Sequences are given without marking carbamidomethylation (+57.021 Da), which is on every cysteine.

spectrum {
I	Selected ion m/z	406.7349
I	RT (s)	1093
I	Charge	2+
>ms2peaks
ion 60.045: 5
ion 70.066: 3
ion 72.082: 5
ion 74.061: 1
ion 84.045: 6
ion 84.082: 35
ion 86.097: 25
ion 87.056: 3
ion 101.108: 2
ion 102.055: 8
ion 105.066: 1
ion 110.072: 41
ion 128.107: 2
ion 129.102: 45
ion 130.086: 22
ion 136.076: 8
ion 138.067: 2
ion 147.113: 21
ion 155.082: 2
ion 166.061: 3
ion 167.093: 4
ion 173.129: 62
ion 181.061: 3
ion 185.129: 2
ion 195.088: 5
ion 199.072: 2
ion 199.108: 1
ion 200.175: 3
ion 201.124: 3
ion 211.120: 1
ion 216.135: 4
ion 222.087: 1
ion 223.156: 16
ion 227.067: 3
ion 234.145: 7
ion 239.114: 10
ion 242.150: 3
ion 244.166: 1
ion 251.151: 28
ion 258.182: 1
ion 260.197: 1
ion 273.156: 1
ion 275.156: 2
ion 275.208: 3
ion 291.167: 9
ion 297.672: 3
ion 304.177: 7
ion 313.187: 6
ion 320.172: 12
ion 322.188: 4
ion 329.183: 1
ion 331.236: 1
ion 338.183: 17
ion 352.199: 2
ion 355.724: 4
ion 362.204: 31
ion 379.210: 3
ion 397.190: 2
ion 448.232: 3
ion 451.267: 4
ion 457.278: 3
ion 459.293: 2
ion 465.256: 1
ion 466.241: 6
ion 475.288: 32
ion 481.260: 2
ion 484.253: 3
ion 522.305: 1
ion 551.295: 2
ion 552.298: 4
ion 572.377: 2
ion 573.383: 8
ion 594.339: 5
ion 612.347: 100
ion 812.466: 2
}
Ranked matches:
1. SIHLAGSK (99%)
Mods: none
Chemical formula: C35H61N11O11
Error: +0.1 ppm
Share of listed intensity explained: 80%
Bonds covered: 6 of 7
Order not fixed by the main ion series: S1-I2
Interpreted peaks: {"a1": 60.045, "immonium K-NH3": 84.082, "immonium L/I": 86.097, "immonium K": 101.108, "immonium H": 110.072, "y1-H2O": 129.102, "y1-NH3": 130.086, "y1": 147.113, "a2": 173.129, "LA internal": 185.129, "b2": 201.124, "y2-H2O": 216.135, "IH-CO internal": 223.156, "y2": 234.145, "LAG internal": 242.150, "IH internal": 251.151, "y3-H2O": 273.156, "y3": 291.167, "y6-H2O^2+": 297.672, "b3-H2O": 320.172, "HLA internal": 322.188, "LAGS internal": 329.183, "b3": 338.183, "y4": 362.204, "HLAG internal": 379.210, "b4": 451.267, "y5-H2O": 457.278, "y5": 475.288, "b5": 522.305, "y6-H2O": 594.339, "y6": 612.347, "precursor": 812.466}

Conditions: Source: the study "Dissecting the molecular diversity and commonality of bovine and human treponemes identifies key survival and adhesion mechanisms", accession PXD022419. Recorded for this sample: organism: Treponema phagedenis; material: cell pellet. The peptides come from proteins digested with trypsin. Source instrument: Q Exactive.